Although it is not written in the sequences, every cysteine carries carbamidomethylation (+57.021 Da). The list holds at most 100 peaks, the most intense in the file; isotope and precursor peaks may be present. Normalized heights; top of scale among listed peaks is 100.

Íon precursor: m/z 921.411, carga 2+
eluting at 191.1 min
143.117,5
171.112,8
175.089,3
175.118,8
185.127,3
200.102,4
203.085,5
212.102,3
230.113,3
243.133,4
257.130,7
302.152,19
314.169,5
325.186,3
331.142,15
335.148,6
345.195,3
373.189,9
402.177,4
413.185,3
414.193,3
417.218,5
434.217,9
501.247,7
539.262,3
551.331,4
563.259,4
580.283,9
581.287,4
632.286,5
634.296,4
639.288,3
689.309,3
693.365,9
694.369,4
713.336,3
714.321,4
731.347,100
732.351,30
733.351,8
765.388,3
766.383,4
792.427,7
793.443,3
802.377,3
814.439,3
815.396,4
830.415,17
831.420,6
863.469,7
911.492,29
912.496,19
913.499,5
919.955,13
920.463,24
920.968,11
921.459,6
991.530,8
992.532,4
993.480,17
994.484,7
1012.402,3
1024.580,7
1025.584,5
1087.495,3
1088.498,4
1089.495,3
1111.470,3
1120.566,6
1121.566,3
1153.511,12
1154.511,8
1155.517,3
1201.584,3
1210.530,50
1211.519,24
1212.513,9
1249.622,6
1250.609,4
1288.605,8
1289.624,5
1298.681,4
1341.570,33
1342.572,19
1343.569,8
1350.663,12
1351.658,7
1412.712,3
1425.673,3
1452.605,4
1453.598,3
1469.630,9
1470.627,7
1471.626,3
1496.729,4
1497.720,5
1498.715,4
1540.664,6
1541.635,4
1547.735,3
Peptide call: AVMAQMGCYVPAEVCR
Est. probability: 99%
Chemical formula: C76H124N22O23S4; Calculated monoisotopic mass: 1840.8093 Da; Bonds covered: 14 of 15; Organism: Homo sapiens; Observed mass: 1840.807 Da; Order not shown by the fragments: A1-V2
Fragment ions: [(731.347, "y6"), (1210.530, "y10"), (1341.570, "y11"), (732.351, "y6 isotope"), (302.152, "b3"), (1342.572, "y11 isotope"), (830.415, "y7"), (993.480, "y8"), (331.142, "int. MAQ"), (1153.511, "y9"), (1469.630, "y12"), (434.217, "y3"), (373.189, "b4"), (1343.569, "y11 2nd isotope"), (171.112, "b2"), (1154.511, "y9 isotope"), (733.351, "y6 2nd isotope"), (175.118, "y1"), (994.484, "y8 isotope"), (1470.627, "y12 isotope"), (501.247, "b5"), (335.148, "y2"), (1540.664, "y13"), (831.420, "y7 isotope"), (632.286, "b6"), (203.085, "int. MA"), (143.117, "a2"), (714.321, "y6-17"), (634.296, "y5"), (1452.605, "y12-17"), (563.259, "y4"), (200.102, "int. AQ"), (1012.402, "b9"), (1471.626, "y12 2nd isotope"), (689.309, "b7"), (345.195, "a4"), (175.089, "int. MA-28"), (1453.598, "y12-17 isotope"), (713.336, "y6-18"), (1111.470, "b10"), (1155.517, "y9 2nd isotope")]

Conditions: Source organism: Homo sapiens. Conditions of this sample: strain: K562; treatment: none (nuclear proteome); extract: nuclear extract, FASP digest; method: label-free, SAX fractionation; fraction: SAX pH 11. Fragmentation by HCD.